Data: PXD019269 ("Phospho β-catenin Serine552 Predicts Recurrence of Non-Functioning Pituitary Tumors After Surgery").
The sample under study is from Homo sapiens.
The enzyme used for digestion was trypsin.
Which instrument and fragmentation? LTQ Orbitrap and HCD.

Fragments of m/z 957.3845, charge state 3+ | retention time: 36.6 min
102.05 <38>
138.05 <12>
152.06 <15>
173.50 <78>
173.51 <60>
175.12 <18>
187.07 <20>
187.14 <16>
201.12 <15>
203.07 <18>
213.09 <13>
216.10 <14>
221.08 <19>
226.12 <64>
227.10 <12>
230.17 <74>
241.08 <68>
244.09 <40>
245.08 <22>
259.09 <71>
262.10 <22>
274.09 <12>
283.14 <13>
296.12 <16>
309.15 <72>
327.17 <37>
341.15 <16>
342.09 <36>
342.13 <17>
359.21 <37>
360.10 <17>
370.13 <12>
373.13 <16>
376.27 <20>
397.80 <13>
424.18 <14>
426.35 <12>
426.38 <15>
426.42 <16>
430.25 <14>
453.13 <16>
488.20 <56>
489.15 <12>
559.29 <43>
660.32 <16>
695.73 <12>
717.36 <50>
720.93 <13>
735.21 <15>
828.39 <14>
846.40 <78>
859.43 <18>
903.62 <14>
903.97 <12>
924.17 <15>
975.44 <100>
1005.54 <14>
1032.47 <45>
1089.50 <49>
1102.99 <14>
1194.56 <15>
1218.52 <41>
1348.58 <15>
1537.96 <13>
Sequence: (+229.16)-EAEGTEEGGEEEDDEEMDPQTIDS
How sure: 0.90
Chemical formula: C110[13C]4H173N26[15N]O57S
Precursor mass error: +0.8 ppm
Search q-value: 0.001
From protein: Neurosecretory protein VGF (VGF, O15240)
Location: 431-454
Neutral mass: 2869.132 Da
Stretches of unproven order: G4-T5, E11-D18, P19-I22, D23-S24
Peaks accounted for: 102.05 E immonium, 203.07 y(2)-18, 221.08 y(2), 230.17 intact tag, 244.09 int. EGG, 309.15 int. PQT-18, 327.17 int. PQT, 341.15 int. DPQ, 342.09 int. EDD-18, 359.21 b(1), 360.10 int. EDD, 373.13 int. EEGG, 430.25 b(2), 489.15 int. EEDD, 559.29 b(3), 660.32 y(6), 717.36 b(5), 828.39 b(6)-18, 846.40 b(6), 975.44 b(7), 1032.47 b(8), 1089.50 b(9), 1218.52 b(10)